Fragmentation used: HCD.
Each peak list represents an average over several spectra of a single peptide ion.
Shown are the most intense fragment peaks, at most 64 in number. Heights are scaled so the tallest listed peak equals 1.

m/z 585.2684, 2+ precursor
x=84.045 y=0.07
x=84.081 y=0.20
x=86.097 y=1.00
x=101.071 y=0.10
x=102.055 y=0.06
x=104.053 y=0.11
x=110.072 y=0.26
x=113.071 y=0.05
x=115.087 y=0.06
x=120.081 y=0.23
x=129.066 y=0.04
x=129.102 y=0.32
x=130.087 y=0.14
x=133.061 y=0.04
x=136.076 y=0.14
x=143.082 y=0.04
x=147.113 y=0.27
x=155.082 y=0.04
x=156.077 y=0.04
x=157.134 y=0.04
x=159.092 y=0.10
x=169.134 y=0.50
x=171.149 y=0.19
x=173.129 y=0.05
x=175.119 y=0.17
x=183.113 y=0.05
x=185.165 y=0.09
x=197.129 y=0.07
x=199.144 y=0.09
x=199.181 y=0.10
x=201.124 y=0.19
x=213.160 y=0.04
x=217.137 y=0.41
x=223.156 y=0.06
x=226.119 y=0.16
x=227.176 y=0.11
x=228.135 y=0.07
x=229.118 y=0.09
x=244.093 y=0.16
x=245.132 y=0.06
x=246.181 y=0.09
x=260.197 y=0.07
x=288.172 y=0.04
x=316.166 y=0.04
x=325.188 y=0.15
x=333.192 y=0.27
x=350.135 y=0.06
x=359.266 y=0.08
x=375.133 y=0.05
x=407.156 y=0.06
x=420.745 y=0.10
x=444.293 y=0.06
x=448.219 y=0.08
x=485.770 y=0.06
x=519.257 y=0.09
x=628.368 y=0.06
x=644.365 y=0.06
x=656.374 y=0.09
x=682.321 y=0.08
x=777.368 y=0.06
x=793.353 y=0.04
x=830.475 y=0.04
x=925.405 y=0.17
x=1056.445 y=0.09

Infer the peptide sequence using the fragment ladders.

From precursor m/z 585.2684 and charge 2+, the neutral mass comes to 1168.522 Da.

y series, reading in from the C-terminus, initial value water plus a proton (19.018):
y1 147.113: +128.095 = K
y2 333.192: +186.079 = W
y3 448.219: +115.027 = D
y4 519.257: +71.038 = A
y5 682.321: +163.064 = Y
y7 925.405: +243.084 = a mass that would fit D + Q, or E + N, or G + W
y8 1056.445: +131.040 = M
What remains between the final y ion and the whole peptide (MH+)? 113.08 = L/I

That gives LM<gap 243.084>YADWK; these steps do not settle the rest. Leu and Ile weigh the same, so both are written L.

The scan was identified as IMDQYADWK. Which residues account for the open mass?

243.084 Da is DQ, whose residues add up to 243.086.
Total: 1168.522 Da calculated, 1168.522 Da from the precursor.

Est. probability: 99%
Assignments:
m/z 84.045: immonium Q-NH3
m/z 84.081: immonium K-NH3
m/z 86.097: immonium L/I
m/z 101.071: immonium Q
m/z 104.053: immonium M
m/z 129.102: y1-H2O
m/z 130.087: y1-NH3
m/z 136.076: immonium Y
m/z 147.113: y1
m/z 159.092: immonium W
m/z 217.137: a2
m/z 245.132: b2
m/z 316.166: y2-NH3
m/z 333.192: y2
m/z 350.135: YAD internal
m/z 375.133: MDQ internal
m/z 407.156: DQY internal
m/z 448.219: y3
m/z 519.257: y4
m/z 682.321: y5
m/z 793.353: y6-NH3
m/z 925.405: y7
m/z 1056.445: y8